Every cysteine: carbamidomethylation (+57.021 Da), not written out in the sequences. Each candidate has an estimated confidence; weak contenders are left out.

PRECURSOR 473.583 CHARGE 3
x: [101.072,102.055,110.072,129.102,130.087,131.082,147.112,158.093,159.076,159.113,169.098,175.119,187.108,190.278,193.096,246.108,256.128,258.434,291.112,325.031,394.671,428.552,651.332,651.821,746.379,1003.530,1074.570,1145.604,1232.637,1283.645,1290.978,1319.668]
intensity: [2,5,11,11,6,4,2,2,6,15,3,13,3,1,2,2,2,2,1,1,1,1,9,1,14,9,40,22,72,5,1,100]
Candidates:
* VSSAATRPASSSAAR, very high, 99%
Calculated mass: 1417.7274 Da; Bonds covered: 7 of 14; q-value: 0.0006; Taxon: Trypanosoma brucei
Ions assigned: 175.119 [y(1)], 746.379 [y(8)], 1003.530 [y(10)], 1074.570 [y(11)], 1145.604 [y(12)], 1232.637 [y(13)], 1319.668 [y(14)], 187.108 [b(2)], 158.093 [y(1)-NH3], 651.332 [y(14)-H2O 2+], 651.821 [y(14)-NH3 2+], 169.098 [b(2)-H2O], 256.128 [b(3)-H2O], 159.113 [a(2)], 131.082 [internal SA-CO], 159.076 [internal SA], 246.108 [internal SSA]

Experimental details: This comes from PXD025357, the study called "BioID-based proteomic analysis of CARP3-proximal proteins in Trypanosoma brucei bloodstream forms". Sample species: Trypanosoma brucei. The peptides result from digestion with trypsin. Spectrometer: Q Exactive. The peak lists were processed by MaxQuant, which moves fragments of known charge to their 1+ m/z.